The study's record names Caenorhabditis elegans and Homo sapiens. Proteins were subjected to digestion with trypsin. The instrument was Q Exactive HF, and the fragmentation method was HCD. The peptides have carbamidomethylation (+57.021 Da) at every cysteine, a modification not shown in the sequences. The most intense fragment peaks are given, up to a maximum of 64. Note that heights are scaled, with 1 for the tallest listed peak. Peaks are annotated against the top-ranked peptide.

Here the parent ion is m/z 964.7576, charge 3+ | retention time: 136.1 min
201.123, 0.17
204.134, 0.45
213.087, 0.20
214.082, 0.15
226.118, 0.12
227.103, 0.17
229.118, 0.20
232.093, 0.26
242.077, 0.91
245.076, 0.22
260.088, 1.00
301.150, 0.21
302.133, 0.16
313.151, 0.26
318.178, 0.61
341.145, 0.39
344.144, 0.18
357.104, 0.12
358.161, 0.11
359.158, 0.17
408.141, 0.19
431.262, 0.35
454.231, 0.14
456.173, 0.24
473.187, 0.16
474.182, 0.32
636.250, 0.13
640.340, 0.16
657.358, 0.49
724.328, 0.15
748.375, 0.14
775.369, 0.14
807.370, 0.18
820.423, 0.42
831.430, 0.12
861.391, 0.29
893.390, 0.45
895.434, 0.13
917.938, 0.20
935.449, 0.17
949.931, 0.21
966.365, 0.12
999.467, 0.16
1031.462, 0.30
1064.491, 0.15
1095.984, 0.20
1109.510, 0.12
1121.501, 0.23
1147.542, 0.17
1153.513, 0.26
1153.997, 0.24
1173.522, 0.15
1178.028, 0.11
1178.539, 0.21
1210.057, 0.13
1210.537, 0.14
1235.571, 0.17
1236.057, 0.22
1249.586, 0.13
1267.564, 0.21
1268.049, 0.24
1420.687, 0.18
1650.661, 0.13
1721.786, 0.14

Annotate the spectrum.
  201.123 int. DL-CO
  204.134 y2+
  213.087 int. PD
  227.103 int. PE
  229.118 int. DL
  232.093 a3+
  242.077 b3-H2O+
  245.076 int. DE
  260.088 b3+
  301.150 y3-NH3+
  302.133 int. SVD
  318.178 y3+
  341.145 b4-H2O+
  344.144 int. DLD
  358.161 int. LDE
  359.158 b4+
  408.141 int. DEY
  431.262 y4+
  454.231 int. PELN
  456.173 b5-H2O+
  473.187 int. DLDE
  474.182 b5+
  640.340 y6-NH3+
  657.358 y6+
  775.369 y13-CH4SO++
  807.370 y13++
  820.423 y7+
  861.391 y15-CH4SO++
  893.390 y15++
  917.938 y16-CH4SO++
  935.449 y8+
  949.931 y16++
  999.467 y17-CH4SO++
  1031.462 y17++
  1095.984 y18++
  1121.501 y19-CH4SO++
  1147.542 y10+
  1153.513 y19++
  1210.057 y20++
  1267.564 y21++
  1721.786 y15-CH4SO+

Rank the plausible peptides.
DGSVDLDEYIGDM(ox)YRPDDYPELNGK
ID confidence: 99%

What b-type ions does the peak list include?
b3, b4 and b5.

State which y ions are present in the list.
y2, y3, y4, y6, y7, y8, y10, y13, y15, y16, y17, y18, y19, y20 and y21.

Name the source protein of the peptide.
Reticulocalbin-3 (calu-1, G5EBH7, Caenorhabditis elegans), residues 198 to 222.